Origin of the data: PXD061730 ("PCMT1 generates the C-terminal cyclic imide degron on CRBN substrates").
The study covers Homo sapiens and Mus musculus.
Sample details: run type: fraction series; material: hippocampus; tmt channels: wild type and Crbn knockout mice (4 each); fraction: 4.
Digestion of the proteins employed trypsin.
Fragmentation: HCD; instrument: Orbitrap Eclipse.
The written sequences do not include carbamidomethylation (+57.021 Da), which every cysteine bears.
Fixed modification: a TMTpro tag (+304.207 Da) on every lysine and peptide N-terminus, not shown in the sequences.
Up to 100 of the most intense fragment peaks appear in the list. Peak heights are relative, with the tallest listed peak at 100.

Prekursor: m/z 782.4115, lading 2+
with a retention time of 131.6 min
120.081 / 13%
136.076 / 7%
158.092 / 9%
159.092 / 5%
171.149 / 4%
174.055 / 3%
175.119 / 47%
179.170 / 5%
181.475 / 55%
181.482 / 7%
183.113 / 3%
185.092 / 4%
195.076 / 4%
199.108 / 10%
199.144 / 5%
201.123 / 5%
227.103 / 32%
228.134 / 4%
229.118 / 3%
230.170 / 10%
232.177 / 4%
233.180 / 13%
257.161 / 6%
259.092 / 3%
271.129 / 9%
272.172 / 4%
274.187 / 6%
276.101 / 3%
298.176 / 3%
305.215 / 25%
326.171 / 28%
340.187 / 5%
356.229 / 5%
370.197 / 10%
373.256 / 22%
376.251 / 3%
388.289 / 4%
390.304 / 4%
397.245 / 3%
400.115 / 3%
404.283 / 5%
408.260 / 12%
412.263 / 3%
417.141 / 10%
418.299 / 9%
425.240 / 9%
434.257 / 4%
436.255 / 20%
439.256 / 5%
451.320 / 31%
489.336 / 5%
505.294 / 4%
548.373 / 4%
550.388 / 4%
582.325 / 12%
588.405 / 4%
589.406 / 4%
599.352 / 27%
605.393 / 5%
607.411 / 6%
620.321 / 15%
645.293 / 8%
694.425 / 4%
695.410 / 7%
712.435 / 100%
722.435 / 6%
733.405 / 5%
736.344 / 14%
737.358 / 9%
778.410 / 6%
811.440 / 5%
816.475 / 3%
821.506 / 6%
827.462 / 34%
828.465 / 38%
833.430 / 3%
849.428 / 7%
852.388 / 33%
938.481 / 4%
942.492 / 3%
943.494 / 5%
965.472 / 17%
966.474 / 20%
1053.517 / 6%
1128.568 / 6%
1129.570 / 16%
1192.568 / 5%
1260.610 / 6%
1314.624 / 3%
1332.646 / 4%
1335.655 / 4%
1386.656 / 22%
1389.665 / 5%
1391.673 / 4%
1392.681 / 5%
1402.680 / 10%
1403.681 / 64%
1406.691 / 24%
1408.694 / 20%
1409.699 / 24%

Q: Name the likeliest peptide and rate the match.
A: MWDDLPEVVR, near certain, 99%

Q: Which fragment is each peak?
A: [(158.092, "y1-NH3"), (159.092, "imm W"), (175.119, "y1"), (257.161, "y2-NH3"), (274.187, "y2"), (305.215, "intact tag"), (326.171, "int DLP"), (340.187, "int LPE"), (356.229, "y3-NH3"), (373.256, "y3"), (408.260, "a1"), (417.141, "int WDD"), (425.240, "int PEVV"), (436.255, "b1"), (439.256, "int LPEV"), (582.325, "y5-NH3"), (599.352, "y5"), (694.425, "y6-H2O"), (695.410, "y6-NH3"), (712.435, "y6"), (737.358, "b3"), (827.462, "y7"), (852.388, "b4"), (942.492, "y8"), (965.472, "b5"), (966.474, "b5 iso1"), (1128.568, "y9")]

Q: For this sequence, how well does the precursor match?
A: Calc. m/z 782.4117, error -0.2 ppm.

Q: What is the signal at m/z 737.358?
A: Assignment for m/z 737.358: b3, i.e. the first 3 residues (MWD), charge 1+.

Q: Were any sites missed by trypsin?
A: Zero missed sites.

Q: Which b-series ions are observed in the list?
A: b1, b3, b4 and b5.